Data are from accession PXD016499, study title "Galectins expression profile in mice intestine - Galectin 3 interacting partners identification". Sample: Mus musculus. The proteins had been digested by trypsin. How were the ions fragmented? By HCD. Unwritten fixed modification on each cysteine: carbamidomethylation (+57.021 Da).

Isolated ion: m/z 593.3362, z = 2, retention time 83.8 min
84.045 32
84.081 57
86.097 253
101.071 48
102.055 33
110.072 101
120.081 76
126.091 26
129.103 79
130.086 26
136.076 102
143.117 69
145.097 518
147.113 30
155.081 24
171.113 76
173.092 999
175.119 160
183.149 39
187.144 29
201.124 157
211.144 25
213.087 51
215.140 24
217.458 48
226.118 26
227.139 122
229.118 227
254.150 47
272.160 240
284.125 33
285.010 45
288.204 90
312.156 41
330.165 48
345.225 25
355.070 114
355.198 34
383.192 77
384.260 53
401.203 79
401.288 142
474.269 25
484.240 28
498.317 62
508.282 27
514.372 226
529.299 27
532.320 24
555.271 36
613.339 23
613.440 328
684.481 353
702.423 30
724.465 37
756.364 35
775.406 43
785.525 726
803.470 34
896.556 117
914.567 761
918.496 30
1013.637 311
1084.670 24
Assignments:
ion	m/z
y1 +R	175.119
y4 +LFP	532.320
y6 +GL	702.423
y7 +T	803.470
y8 +D	918.496
y9^2+ +P	508.282
b2 +LG	171.113
b4 +PD	383.192
b5 +T	484.240
a2	143.117
a4	355.198
Imm-L/I	86.097
Imm-F	120.081
Peptide call: LGPDTGLLFPR [high, 90%]
Mods: none
Precursor error: +2.1 ppm
Bonds covered: 6 of 10
Source protein: Methionine--tRNA ligase, mitochondrial (Mars2, Q499X9)
Residues: 562-572
Order not fixed by the main ion series: L1-G2, G6-L7, L8-P10
Probably mixed in: TAVETAVLLLR (2+), giving b2 173.092, b3 272.160, y2 288.204, b4 401.203, y3 401.288, y4 514.372, y5 613.440, y7 785.525, y8 914.567, y9 1013.637, y10 1084.670